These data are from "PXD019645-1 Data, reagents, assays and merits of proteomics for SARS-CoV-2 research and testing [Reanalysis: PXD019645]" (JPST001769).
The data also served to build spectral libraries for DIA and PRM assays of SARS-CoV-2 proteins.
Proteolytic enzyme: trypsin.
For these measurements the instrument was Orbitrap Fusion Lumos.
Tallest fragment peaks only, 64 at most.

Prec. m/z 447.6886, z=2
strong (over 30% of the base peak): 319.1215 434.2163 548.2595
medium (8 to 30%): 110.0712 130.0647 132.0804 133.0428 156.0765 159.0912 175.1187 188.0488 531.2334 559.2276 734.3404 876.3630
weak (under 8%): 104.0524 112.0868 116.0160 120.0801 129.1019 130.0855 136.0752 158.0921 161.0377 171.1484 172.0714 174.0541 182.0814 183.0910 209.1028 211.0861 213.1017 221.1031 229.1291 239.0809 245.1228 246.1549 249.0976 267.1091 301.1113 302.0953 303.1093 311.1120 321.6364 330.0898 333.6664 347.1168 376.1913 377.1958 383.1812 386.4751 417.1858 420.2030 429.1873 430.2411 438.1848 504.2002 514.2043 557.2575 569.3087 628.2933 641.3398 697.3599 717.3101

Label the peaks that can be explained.
175.1187 -> y(1), 246.1549 -> y(2), 377.1958 -> y(3), 434.2163 -> y(4), 548.2595 -> y(5), 734.3404 -> y(6), 347.1168 -> b(2), 158.0921 -> y(1)-NH3, 229.1291 -> y(2)-NH3, 417.1858 -> y(4)-NH3, 531.2334 -> y(5)-NH3, 717.3101 -> y(6)-NH3, 133.0428 -> a(1), 319.1215 -> a(2), 172.0714 -> int NG, 303.1093 -> int NGM, 104.0524 -> immonium M, 112.0868 -> immonium R-NH3, 159.0912 -> immonium W

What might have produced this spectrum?
C(cam)WNGMAR
Confidence in the match: 99%

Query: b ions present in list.
b2.

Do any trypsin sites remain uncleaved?
None present.

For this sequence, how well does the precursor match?
Theoretical m/z = 447.6891, thus error = -1.1 ppm.

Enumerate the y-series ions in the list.
y1, y2, y3, y4, y5 and y6.